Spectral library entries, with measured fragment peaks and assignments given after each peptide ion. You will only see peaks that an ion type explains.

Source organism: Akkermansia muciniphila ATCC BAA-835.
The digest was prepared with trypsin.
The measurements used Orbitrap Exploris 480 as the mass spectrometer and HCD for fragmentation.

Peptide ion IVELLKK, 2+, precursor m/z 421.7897
[129.102, 37] (y1-H2O)
[130.087, 5] (y1-NH3)
[147.113, 10] (y1)
[185.165, 77] (a2)
[213.160, 24] (b2)
[229.117, 4] (int(VE))
[242.187, 10] (int(LK))
[243.134, 10] (int(EL))
[257.197, 4] (y2-H2O)
[275.207, 17] (y2)
[342.202, 17] (b3)
[356.218, 5] (int(ELL))
[365.247, 6] (y6++)
[388.292, 10] (y3)
[455.288, 6] (b4)
[501.375, 17] (y4)
[612.408, 17] (y5-H2O)
[630.418, 100] (y5)
[729.486, 65] (y6)
Probability correct: 99%

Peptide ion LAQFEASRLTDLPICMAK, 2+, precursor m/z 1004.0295
[101.071, 12] (immonium Q)
[129.102, 24] (y1-H2O)
[130.086, 12] (y1-NH3)
[147.113, 27] (y1)
[183.149, 8] (int(LP-CO))
[211.144, 8] (int(LP))
[218.150, 32] (y2)
[313.187, 16] (b3)
[314.153, 35] (int(PIC))
[349.191, 23] (y3)
[445.193, 10] (int(PICM))
[452.200, 45] (y4)
[516.233, 10] (int(PICMA))
[616.817, 22] (b11++)
[662.337, 65] (y6)
[673.361, 14] (b12++)
[721.883, 14] (b13++)
[775.421, 61] (y7)
[829.935, 10] (b15++)
[830.435, 14] (b15++ 13C)
[903.470, 9] (b8)
[1016.553, 8] (b9)
[1117.601, 9] (b10)
[1232.628, 100] (b11)
[1345.713, 83] (b12)
[1555.850, 15] (b14)
[1658.865, 9] (b15)
Probability correct: 99%